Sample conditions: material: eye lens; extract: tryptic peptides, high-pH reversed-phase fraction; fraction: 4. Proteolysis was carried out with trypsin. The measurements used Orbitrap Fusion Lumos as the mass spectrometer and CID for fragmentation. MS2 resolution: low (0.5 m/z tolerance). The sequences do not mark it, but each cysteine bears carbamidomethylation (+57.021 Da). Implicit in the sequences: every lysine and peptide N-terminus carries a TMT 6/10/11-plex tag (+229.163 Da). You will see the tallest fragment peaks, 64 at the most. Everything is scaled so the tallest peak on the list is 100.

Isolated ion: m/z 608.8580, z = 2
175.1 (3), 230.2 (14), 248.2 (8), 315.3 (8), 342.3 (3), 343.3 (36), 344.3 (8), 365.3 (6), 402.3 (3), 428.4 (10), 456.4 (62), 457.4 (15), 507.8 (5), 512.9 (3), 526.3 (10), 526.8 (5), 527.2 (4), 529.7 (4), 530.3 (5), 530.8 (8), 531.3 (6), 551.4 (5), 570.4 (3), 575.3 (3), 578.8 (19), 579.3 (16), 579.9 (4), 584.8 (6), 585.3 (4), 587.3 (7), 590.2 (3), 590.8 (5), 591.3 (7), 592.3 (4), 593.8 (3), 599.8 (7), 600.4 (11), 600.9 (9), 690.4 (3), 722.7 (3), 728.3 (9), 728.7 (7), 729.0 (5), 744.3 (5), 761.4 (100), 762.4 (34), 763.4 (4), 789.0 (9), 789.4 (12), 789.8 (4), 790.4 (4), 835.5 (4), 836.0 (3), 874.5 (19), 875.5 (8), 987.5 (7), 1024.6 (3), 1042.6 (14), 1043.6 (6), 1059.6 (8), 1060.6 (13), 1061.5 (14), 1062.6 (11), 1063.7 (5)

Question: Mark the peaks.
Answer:
  175.1 y1
  315.3 a1
  343.3 b1
  428.4 a2
  456.4 b2
  457.4 b2 isotope
  599.8 precursor-H2O^2
  690.4 b4
  761.4 y7
  762.4 y7 isotope
  874.5 y8
  875.5 y8 isotope
  1024.6 b8-H2O
  1042.6 b8
  1043.6 b8 isotope

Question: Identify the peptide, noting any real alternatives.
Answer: LIPHAGSHR [95%]